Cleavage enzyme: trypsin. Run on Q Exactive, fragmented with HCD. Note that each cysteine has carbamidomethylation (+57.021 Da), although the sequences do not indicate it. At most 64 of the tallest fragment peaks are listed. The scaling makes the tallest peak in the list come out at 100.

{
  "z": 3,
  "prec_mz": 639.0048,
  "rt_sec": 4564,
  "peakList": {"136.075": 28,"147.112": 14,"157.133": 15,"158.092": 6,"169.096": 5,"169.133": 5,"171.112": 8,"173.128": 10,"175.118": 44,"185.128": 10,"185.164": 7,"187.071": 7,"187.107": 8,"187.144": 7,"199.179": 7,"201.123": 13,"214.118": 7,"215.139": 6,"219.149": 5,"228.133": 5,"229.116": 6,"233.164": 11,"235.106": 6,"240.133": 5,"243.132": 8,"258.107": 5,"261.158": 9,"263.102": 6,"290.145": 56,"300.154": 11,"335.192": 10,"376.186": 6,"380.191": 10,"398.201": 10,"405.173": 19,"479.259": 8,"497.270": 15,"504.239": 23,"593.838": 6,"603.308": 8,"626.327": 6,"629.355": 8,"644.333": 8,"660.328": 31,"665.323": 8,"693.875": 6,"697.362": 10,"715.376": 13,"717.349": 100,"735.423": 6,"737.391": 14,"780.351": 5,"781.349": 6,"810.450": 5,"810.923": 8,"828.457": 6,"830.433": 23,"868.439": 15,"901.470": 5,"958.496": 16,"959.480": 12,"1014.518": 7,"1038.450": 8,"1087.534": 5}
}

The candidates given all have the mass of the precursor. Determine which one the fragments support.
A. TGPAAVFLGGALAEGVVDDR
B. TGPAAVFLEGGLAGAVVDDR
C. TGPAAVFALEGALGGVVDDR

Answer: C
b and y ions matched to peaks: 10 for A, 9 for B and 17 for C.

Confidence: secure, 99%
Fragment matches:
m/z 157.133: internal-AL-CO
m/z 158.092: y1-NH3+
m/z 169.096: internal-PA
m/z 171.112: internal-AV
m/z 175.118: y1+
m/z 185.128: internal-AL
m/z 187.071: internal-EG
m/z 214.118: internal-GGV
m/z 215.139: internal-LE-CO
m/z 228.133: a3+
m/z 240.133: internal-PAA
m/z 243.132: internal-LE
m/z 258.107: internal-EGA
m/z 290.145: y2+
m/z 300.154: internal-LEG
m/z 380.191: b5-H2O+
m/z 398.201: b5+
m/z 405.173: y3+
m/z 479.259: b6-H2O+
m/z 497.270: b6+
m/z 504.239: y4+
m/z 603.308: y5+
m/z 626.327: b7-H2O+
m/z 644.333: b7+
m/z 660.328: y6+
m/z 697.362: b8-H2O+
m/z 715.376: b8+
m/z 717.349: y7+
m/z 810.450: b9-H2O+
m/z 828.457: b9+
m/z 830.433: y8+
m/z 901.470: y9+
m/z 958.496: y10+
m/z 1014.518: b11+
m/z 1087.534: y11+